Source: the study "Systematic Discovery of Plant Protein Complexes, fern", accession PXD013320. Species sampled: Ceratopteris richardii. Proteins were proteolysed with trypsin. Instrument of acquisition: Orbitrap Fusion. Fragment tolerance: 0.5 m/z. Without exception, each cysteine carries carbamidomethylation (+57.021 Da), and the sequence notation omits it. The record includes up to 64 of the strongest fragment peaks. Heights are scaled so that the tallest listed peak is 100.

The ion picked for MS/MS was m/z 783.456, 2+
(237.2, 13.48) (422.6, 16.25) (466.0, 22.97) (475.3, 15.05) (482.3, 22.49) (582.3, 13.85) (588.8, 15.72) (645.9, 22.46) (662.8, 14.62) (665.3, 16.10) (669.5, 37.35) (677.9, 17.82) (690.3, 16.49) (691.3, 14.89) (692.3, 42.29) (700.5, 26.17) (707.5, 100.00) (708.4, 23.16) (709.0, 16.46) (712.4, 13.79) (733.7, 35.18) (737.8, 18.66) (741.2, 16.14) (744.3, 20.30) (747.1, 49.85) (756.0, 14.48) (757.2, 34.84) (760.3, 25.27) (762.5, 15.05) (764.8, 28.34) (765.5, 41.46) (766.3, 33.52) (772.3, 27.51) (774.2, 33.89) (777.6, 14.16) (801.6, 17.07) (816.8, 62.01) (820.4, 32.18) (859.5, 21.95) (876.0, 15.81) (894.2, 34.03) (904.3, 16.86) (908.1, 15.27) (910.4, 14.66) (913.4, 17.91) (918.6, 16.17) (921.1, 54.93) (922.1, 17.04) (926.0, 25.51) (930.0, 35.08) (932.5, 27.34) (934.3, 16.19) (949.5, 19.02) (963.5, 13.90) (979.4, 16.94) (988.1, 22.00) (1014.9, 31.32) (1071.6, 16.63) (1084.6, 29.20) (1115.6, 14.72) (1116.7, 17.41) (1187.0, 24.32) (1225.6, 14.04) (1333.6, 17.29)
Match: FVDLGITLPQPPLR [90%]
Chemical formula: C74H120N18O19; Calculated mass: 1564.8977 Da; Matched intensity: 19%; Bond coverage: 4 of 13; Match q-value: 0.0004; From protein: Flavodoxin-like domain-containing protein (KP509_22G003200, A0A8T2S5E4); Residues whose order the peaks leave open: F1-L4, G5-T7, P9-Q10, P11-R14
Annotated peaks:
* 707.5 = y6
* 774.2 = p-H2O^2+
* 820.4 = y7
* 1084.6 = b10
* 708.4 = y6 M+1
* 482.3 = y4
* 859.5 = b8
* 690.3 = y6-NH3
* 475.3 = b4